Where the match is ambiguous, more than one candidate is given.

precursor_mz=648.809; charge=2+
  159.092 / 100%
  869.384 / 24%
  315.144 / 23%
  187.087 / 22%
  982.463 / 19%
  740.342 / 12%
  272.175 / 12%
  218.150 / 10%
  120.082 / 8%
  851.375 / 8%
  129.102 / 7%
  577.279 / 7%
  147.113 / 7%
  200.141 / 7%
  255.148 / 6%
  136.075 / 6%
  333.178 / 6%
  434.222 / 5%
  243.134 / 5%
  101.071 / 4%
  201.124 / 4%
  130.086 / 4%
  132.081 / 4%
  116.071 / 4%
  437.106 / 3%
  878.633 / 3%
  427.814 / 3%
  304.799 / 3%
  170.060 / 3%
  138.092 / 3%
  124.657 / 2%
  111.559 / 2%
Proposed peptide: GAWLEYE[Methyl]TDAK
Match confidence: strong, 90%
Elemental formula: C59H85N13O20 | Calculated mass: 1295.6034 Da | Matched intensity: 75% | Cleavages seen: 8 of 10 | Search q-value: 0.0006 | Organism: Bacillus subtilis | Neutral mass: 1295.603 Da | Residues whose order the peaks leave open: G1-W3
Explained peaks: 101.07 = a2, 129.10 = y1-H2O, 130.09 = y1-NH3, 136.08 = imm(Y), 147.11 = y1, 159.09 = imm(W), 201.12 = y2-NH3, 218.15 = y2, 243.13 = int. LE, 315.14 = b3, 333.18 = y3, 434.22 = y4, 577.28 = y5, 740.34 = y6, 851.38 = y7-H2O, 869.38 = y7, 982.46 = y8

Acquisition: Origin (species): Bacillus subtilis subsp. subtilis str. 168. Enzyme: trypsin. Acquisition instrument: Q Exactive.